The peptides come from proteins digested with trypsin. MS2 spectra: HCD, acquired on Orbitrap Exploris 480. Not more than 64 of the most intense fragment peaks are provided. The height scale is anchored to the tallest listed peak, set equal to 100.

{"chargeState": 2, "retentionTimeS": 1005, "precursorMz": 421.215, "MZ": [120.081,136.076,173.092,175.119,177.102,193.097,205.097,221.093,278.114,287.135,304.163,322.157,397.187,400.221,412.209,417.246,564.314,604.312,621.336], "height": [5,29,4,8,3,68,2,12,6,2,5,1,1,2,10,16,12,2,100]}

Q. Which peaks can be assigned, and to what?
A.
* 175.119 = y1 +R
* 304.163 = y2 +E
* 417.246 = y3 +I
* 564.314 = y4 +F
* 621.336 = y5 +G
* 221.093 = b2 +GY
* 278.114 = b3 +G
* 287.135 = y2-NH3
* 400.221 = y3-NH3
* 604.312 = y5-NH3
* 193.097 = a2
* 412.209 = p-H2O²⁺
* 177.102 = internal-GF-CO
* 205.097 = internal-GF
* 120.081 = Imm-F
* 136.076 = Imm-Y

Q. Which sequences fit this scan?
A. GYGFIER [98%]

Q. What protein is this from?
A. Cold-shock protein (GFC01_09890, A0A6N7IR58, Desulfofundulus thermobenzoicus), residues 13 to 19; number of other genes with the same peptide: 1.